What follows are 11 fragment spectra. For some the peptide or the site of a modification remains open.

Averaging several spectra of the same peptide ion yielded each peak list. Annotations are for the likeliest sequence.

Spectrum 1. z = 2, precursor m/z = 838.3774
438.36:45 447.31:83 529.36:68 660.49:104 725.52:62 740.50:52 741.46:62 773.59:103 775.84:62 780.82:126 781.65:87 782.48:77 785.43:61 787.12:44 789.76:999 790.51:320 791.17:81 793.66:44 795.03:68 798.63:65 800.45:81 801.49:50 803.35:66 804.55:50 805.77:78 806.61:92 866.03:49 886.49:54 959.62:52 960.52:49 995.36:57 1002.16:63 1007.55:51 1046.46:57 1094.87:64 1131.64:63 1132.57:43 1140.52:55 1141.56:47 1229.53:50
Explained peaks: [(438.36, "b4-H3PO4"), (447.31, "y3"), (725.52, "b7-H3PO4"), (789.76, "p-H3PO4(2+)"), (959.62, "b9-H3PO4"), (1131.64, "b11-H3PO4"), (1132.57, "b11-H3PO4 iso1"), (1140.52, "y10"), (1141.56, "y10 iso1"), (1229.53, "b11")]
Likeliest peptide: RLS[Phospho]VSAEAYGDWNK
Estimated probability: 0.75
Other contenders: RLSVS[Phospho]AEAYGDWNK, probability 0.15

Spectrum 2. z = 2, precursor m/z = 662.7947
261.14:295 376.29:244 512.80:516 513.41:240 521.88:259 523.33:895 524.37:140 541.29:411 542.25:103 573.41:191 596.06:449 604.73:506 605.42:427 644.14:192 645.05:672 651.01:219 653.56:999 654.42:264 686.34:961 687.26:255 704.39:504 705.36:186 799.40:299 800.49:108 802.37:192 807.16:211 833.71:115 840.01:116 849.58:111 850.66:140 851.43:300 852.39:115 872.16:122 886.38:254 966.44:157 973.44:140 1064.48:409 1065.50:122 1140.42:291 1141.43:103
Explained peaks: [(261.14, "y2"), (376.29, "y3"), (521.88, "y9-H3PO4(2+)"), (523.33, "y4"), (524.37, "y4 iso1"), (541.29, "b6-H3PO4"), (542.25, "b6-H3PO4 iso1"), (653.56, "p-H2O(2+)"), (686.34, "y5"), (687.26, "y5 iso1"), (704.39, "b7-H3PO4"), (705.36, "b7-H3PO4 iso1"), (799.40, "y6"), (800.49, "y6 iso1"), (802.37, "b7"), (851.43, "b8-H3PO4"), (852.39, "b8-H3PO4 iso1"), (886.38, "y7"), (966.44, "b9-H3PO4"), (973.44, "y8"), (1064.48, "b9"), (1065.50, "b9 iso1"), (1140.42, "y9"), (1141.43, "y9 iso1")]
Likeliest peptide: ALS[Phospho]SSLYFDNK
Estimated probability: 0.95
PTMs: phosphorylation on S3; Monoisotopic mass: 1323.5748 Da; Share of listed intensity explained: 63%; From protein: AP2/ERF domain-containing protein PFD0985w (PFD0985w, Q8I1N6); Order taken from the database: A1-L2, N10-K11

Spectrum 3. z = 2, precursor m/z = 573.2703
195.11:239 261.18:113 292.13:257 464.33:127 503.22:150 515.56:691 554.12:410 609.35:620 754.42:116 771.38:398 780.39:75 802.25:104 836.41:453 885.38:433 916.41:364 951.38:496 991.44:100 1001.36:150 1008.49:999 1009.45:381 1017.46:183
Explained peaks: [(195.11, "b2"), (261.18, "y2"), (292.13, "b3-H2O"), (609.35, "y5"), (754.42, "b7-NH3"), (771.38, "b7"), (836.41, "y7"), (885.38, "b8"), (951.38, "y8"), (991.44, "y9-NH3"), (1008.49, "y9"), (1009.45, "y9 iso1")]
Likeliest peptide: HGDNISFNNK
Estimated probability: 0.99
PTMs: none; Monoisotopic mass: 1144.5261 Da; Share of listed intensity explained: 67%; Order taken from the database: N4-I5, S6-F7, N9-K10

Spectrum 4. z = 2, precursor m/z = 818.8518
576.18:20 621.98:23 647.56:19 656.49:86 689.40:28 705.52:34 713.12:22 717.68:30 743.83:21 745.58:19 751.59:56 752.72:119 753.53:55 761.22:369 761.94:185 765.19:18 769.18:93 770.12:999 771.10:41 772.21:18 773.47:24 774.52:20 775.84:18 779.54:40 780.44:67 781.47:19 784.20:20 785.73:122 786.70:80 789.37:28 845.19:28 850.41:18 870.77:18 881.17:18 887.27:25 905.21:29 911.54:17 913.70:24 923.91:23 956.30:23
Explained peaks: [(656.49, "y12-H3PO4(2+)"), (689.40, "y6"), (761.94, "y13(2+)"), (770.12, "p-H3PO4(2+)"), (850.41, "b8-H3PO4")]
Likeliest peptide: NISDDHS[Phospho]VLNNNSK
Estimated probability: 0.55
Other contenders: NIS[Phospho]DDHSVLNNNSK, probability 0.35

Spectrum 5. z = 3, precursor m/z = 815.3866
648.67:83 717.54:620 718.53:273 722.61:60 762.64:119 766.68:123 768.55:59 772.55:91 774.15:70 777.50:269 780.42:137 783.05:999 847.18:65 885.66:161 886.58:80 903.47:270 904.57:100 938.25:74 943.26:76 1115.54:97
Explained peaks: [(722.61, "b12-H3PO4(2+)"), (762.64, "b12-H2O(2+)"), (783.05, "p-H3PO4(3+)"), (903.47, "y8"), (904.57, "y8 iso1"), (943.26, "b16-H3PO4(2+)"), (1115.54, "y10")]
Likeliest peptide: T[Phospho]RTEKEENFNVIDNIVNSNK
Estimated probability: 0.25
Other contenders: TRT[Phospho]EKEENFNVIDNIVNSNK, probability 0.25; TRTEKEENFNVIDNIVNS[Phospho]NK, probability 0.10

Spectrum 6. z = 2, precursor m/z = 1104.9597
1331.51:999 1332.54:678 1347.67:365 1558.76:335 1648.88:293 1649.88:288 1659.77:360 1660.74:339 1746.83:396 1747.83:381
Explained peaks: [(1331.51, "y10"), (1332.54, "y10 iso1"), (1558.76, "y12"), (1659.77, "y13"), (1660.74, "y13 iso1"), (1746.83, "y14"), (1747.83, "y14 iso1")]
Likeliest peptide: SNNFSTNLSEYNYDAY[Phospho]VK
Estimated probability: 0.35
Other contenders: SNNFSTNLSEY[Phospho]NYDAYVK, probability 0.25; SNNFSTNLSEYNY[Phospho]DAYVK, probability 0.15; SNNFSTNLS[Phospho]EYNYDAYVK, probability 0.15
From protein: Protein PFC0760c (PFC0760c, O77384)

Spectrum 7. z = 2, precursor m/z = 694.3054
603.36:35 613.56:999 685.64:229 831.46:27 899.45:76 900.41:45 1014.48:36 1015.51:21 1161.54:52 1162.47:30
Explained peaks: [(603.36, "y5"), (685.64, "p-H2O(2+)"), (1014.48, "y9-H3PO4"), (1015.51, "y9-H3PO4 iso1"), (1161.54, "y10-H3PO4"), (1162.47, "y10-H3PO4 iso1")]
Likeliest peptide: KM[Oxidation]DS[Phospho]INNNLSR
Estimated probability: 0.60
Other contenders: KM[Oxidation]DSINNNLS[Phospho]R, probability 0.30

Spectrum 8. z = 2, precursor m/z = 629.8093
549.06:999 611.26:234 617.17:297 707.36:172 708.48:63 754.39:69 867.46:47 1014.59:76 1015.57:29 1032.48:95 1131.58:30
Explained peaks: [(611.26, "a5"), (707.36, "y6"), (708.48, "y6 iso1"), (754.39, "b7-H3PO4"), (867.46, "b8-H3PO4"), (1014.59, "b9-H3PO4"), (1015.57, "b9-H3PO4 iso1"), (1032.48, "y9-H3PO4")]
Likeliest peptide: KLET[Phospho]SNVLM[Oxidation]K
Estimated probability: 0.65
Other contenders: KLETS[Phospho]NVLM[Oxidation]K, probability 0.30

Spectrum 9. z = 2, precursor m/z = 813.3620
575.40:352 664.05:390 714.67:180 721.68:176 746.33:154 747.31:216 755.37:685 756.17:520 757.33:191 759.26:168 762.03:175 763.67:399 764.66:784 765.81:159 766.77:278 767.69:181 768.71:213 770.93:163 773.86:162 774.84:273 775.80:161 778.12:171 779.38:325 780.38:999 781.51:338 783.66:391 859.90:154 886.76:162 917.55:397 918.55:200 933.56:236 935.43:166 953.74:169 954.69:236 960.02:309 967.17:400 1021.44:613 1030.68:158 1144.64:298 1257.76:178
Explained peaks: [(575.40, "y5"), (664.05, "y12-H3PO4(2+)"), (764.66, "p-H3PO4(2+)"), (917.55, "y8"), (918.55, "y8 iso1"), (935.43, "b8-NH3"), (953.74, "b9-H3PO4"), (1030.68, "y9"), (1144.64, "y10"), (1257.76, "y11")]
Likeliest peptide: NSS[Phospho]LNIQDVEANNK
Estimated probability: 0.70
Other contenders: NS[Phospho]SLNIQDVEANNK, probability 0.25

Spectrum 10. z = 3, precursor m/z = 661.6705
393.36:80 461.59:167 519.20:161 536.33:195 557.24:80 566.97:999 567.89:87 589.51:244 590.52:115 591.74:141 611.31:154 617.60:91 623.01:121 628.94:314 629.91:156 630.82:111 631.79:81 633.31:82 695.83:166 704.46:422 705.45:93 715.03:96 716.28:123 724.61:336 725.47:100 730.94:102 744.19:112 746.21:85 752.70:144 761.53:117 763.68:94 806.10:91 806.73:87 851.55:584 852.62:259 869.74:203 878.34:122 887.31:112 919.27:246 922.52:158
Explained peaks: [(393.36, "y3"), (536.33, "b5"), (566.97, "b12(2+)"), (589.51, "y5"), (590.52, "y5 iso1"), (633.31, "b6"), (704.46, "y6"), (705.45, "y6 iso1"), (724.61, "y14(2+)"), (761.53, "b8"), (851.55, "y7"), (852.62, "y7 iso1"), (869.74, "b17(2+)"), (887.31, "y17(2+)"), (919.27, "b18(2+)"), (922.52, "y8")]
Likeliest peptide: PIPNNPGAGENAFDPVFVK
Estimated probability: 0.99
PTMs: none; Monoisotopic mass: 1981.9898 Da; Share of listed intensity explained: 59%; Order taken from the database: P1-I2, P3-N5, G7-A8, G9-N11, P15-V16

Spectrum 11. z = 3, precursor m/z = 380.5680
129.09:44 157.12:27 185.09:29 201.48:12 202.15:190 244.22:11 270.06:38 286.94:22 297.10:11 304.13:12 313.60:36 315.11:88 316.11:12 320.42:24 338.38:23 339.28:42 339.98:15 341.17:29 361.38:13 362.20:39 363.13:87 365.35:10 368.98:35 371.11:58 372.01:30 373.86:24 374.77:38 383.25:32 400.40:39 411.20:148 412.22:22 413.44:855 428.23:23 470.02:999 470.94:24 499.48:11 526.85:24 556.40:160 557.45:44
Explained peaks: [(185.09, "b2-NH3"), (202.15, "b2"), (315.11, "b3"), (400.40, "y3"), (411.20, "b4-NH3"), (412.22, "b4-NH3 iso1"), (413.44, "y8(2+)"), (428.23, "b4"), (470.02, "y9(2+)"), (526.85, "y10(2+)"), (556.40, "y5"), (557.45, "y5 iso1")]
Likeliest peptide: SNIIGVGVRPK
Estimated probability: 0.99
PTMs: none; Monoisotopic mass: 1138.6822 Da; Share of listed intensity explained: 78%; Order taken from the database: G5-V6, G7-V8, R9-K11

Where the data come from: Species of origin: Plasmodium falciparum. Fragmentation used: CID. Fragment masses are of low resolution, good to about 0.5 m/z.